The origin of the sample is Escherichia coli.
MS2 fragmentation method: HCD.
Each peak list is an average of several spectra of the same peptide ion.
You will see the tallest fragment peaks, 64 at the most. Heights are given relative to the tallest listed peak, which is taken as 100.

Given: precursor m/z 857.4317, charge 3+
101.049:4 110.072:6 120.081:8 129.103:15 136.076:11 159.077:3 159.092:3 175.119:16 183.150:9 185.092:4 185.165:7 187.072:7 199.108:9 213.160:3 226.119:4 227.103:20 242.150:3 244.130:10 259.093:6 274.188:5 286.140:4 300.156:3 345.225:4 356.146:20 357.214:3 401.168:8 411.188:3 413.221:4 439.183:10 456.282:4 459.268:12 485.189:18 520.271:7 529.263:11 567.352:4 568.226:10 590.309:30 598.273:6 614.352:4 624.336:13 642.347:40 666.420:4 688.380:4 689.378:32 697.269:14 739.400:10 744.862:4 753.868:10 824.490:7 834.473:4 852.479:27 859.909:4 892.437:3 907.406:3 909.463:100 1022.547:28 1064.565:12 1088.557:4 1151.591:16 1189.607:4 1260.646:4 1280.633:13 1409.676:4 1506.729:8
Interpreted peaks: 136.076 is imm(Y), 159.077 is a2+, 175.119 is y1+, 187.072 is b2+, 199.108 is int PE-CO, 227.103 is int PE, 244.130 is int DK, 259.093 is int EE, 274.188 is y2+, 286.140 is b3+, 300.156 is int ELG, 345.225 is y3+, 356.146 is int PEE, 357.214 is int DKL, 401.168 is b4+, 439.183 is int PDPE, 456.282 is int VDKL, 459.268 is y4+, 485.189 is int PEEE, 520.271 is int PIPDP, 529.263 is b5+, 568.226 is int PDPEE, 590.309 is y5+, 598.273 is int PEEEL, 614.352 is a6+, 624.336 is b6-H2O+, 642.347 is b6+, 689.378 is y6+, 697.269 is int PDPEEE, 739.400 is b7+, 744.862 is y13-H2O++, 753.868 is y13++, 824.490 is a8+, 834.473 is b8-H2O+, 852.479 is b8+, 892.437 is y8-NH3+, 909.463 is y8+, 1022.547 is y9+, 1064.565 is b10+, 1151.591 is y10+, 1280.633 is y11+, 1409.676 is y12+, 1506.729 is y13+
Shortlist:
- ADVDKLPIPDPEEELGYVMNAVR [99%]
Calculated monoisotopic mass: 2569.2734 Da